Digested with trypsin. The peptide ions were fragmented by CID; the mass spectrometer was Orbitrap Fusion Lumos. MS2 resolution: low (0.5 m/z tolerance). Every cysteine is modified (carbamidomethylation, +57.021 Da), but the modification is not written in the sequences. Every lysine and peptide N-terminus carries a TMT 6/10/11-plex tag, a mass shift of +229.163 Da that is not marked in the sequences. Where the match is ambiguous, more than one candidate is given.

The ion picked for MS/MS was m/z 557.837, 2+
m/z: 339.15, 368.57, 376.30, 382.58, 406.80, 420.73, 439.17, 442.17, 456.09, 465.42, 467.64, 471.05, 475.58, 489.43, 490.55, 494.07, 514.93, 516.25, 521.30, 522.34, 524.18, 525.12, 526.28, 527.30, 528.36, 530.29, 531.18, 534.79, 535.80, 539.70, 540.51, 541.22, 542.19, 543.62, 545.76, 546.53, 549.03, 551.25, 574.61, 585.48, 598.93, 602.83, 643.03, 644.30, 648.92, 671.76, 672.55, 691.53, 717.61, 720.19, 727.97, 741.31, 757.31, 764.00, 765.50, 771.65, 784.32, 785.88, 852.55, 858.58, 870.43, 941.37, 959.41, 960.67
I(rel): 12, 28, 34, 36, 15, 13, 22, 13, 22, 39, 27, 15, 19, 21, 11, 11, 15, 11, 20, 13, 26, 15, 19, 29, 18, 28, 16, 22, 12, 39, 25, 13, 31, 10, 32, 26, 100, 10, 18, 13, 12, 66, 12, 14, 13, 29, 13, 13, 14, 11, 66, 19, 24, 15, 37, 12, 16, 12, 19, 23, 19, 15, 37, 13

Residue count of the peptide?
Its length is 8 residues.

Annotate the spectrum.
b4 at 644.30; b6 at 858.58; b7 at 959.41; b3-H2O at 527.30; precursor-H2O²⁺ at 549.03

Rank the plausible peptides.
LTTVLTTH
Probability: 0.95

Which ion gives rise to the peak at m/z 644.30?
m/z 644.30 = b4; the first 4 residues (LTTV), charge 1+.

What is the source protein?
Hydroxyacylglutathione hydrolase, mitochondrial (Hagh, Q99KB8), residues 96 to 103.